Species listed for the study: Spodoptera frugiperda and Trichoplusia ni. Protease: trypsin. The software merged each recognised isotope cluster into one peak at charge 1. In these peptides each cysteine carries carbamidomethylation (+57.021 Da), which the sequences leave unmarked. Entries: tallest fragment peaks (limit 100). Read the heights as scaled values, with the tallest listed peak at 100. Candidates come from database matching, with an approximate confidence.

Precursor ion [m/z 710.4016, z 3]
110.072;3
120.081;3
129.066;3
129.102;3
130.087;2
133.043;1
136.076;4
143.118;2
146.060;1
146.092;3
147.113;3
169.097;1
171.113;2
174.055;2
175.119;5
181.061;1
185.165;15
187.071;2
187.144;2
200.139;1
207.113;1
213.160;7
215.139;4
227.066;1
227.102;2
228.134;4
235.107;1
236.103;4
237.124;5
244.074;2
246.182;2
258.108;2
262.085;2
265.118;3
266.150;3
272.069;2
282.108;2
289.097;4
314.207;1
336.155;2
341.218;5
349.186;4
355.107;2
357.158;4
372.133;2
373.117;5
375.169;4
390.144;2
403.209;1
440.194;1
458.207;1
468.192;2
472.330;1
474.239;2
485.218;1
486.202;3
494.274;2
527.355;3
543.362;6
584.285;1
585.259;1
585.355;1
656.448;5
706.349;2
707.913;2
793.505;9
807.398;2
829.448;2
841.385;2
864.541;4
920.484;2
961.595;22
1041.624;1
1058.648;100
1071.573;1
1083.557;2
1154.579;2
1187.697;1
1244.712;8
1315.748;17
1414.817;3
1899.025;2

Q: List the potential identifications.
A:
1) LVQCTLVAGEPPAHLAALLR: confident, 99%

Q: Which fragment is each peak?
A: y_1 175.12, y_4 472.33, y_5 543.36, y_6 656.45, y_7 793.51, y_8 864.54, y_9 961.60, y_10 1058.65, y_11 1187.70, y_12 1244.71, y_13 1315.75, y_14 1414.82, y_14(2+) 707.91, b_2 213.16, b_3 341.22, b_16(2+) 829.45, y_10-17 1041.62, y_18-18 1899.03, b_5-18 584.29, a_2 185.17, internal AG 129.07, internal VA-28 143.12, internal PA 169.10, internal VA 171.11, internal GE 187.07, internal TL-28 187.14, internal VQ-28 200.14, internal TL 215.14, internal EP 227.10, internal VQ 228.13, internal CT-18 244.07, internal AGE 258.11, internal CT 262.09, internal PPA 266.15, internal QC 289.10, internal TLV 314.21, internal CTL-18 357.16, internal QCT-18 372.13, internal CTL 375.17, internal QCT 390.14, internal PPAH 403.21, internal CTLV 474.24, immonium H 110.07, immonium C(cam) 133.04